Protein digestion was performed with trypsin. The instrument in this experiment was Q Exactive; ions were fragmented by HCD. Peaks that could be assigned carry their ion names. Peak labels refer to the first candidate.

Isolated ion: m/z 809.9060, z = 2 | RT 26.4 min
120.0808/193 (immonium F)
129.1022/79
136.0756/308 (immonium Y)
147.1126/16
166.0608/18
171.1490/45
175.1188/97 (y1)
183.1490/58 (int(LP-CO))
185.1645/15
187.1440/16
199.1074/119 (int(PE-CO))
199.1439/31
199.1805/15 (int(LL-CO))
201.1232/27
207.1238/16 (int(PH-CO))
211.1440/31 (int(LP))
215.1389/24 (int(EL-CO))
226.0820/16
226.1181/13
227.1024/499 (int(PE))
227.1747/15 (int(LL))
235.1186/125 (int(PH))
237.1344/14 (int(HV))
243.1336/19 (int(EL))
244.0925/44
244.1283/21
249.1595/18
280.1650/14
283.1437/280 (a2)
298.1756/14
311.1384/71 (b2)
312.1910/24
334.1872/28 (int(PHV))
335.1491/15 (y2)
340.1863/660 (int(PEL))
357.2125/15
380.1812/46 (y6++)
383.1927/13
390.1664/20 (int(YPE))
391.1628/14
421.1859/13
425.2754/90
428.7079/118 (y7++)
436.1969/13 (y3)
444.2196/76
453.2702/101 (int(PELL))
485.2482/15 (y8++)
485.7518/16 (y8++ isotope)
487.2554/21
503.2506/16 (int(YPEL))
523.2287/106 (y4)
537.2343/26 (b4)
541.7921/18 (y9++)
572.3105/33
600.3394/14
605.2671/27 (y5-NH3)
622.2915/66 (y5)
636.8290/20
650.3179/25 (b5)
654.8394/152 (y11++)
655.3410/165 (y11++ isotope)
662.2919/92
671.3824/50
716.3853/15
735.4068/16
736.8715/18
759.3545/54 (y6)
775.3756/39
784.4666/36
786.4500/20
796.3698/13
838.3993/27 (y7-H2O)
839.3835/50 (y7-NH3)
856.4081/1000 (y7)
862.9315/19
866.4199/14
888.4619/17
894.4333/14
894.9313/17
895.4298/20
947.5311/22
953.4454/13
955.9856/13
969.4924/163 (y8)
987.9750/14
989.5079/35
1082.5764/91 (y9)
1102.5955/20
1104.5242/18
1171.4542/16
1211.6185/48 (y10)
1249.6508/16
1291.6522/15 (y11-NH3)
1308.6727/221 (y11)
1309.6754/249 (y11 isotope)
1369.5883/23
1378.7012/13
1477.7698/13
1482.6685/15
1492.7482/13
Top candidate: FYPELLPHVSTC[Carbamidomethyl]R (99%)
Theoretical neutral mass: 1617.7973 Da; Error: +0.1 ppm; Explained intensity: 80%; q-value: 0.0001; Taxon: Acetivibrio thermocellus; Precursor neutral mass: 1617.797 Da